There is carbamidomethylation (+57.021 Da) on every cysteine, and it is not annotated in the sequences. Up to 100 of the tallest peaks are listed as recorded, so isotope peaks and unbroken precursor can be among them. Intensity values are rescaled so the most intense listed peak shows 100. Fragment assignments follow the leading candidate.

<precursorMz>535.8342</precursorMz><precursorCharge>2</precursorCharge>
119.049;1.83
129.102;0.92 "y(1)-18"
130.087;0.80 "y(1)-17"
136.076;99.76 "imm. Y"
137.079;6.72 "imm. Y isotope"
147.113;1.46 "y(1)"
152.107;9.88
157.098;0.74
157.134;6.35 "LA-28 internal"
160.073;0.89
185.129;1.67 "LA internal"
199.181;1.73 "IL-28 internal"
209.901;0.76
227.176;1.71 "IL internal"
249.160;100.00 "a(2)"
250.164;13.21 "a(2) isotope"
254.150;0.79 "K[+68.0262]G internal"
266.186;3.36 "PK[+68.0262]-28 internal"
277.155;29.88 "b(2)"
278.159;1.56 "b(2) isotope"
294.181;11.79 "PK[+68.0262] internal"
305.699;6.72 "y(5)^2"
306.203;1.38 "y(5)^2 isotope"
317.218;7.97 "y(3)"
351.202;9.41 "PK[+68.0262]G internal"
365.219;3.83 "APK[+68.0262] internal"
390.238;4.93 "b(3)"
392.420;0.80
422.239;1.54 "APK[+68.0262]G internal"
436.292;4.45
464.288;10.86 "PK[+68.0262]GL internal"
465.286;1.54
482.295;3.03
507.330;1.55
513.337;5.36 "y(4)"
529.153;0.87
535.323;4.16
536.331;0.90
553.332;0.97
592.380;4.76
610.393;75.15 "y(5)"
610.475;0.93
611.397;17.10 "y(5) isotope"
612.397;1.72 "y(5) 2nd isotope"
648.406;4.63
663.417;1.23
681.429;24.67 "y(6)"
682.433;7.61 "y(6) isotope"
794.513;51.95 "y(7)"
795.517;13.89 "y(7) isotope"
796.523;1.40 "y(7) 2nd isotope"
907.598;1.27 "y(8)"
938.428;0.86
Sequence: YILAPK[+68.0262]GLK
ID confidence: 99%
Elemental formula: C53H87N11O12
Mass error: +0.3 ppm
Bonds covered: 7 of 8
From protein: Large ribosomal subunit protein uL2 (rplB, P60424)
Species: Escherichia coli
Measured neutral mass: 1069.654 Da
Order taken from the database: G7-L8

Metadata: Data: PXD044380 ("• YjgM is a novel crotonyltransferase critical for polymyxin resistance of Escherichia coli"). Sample source (organism): Escherichia coli. Recorded for this sample: material: whole-cell protein; genotype: wild type; extract: crotonyl-lysine peptide enrichment. Digestion was done with trypsin. MS/MS on Q Exactive, fragmentation by HCD.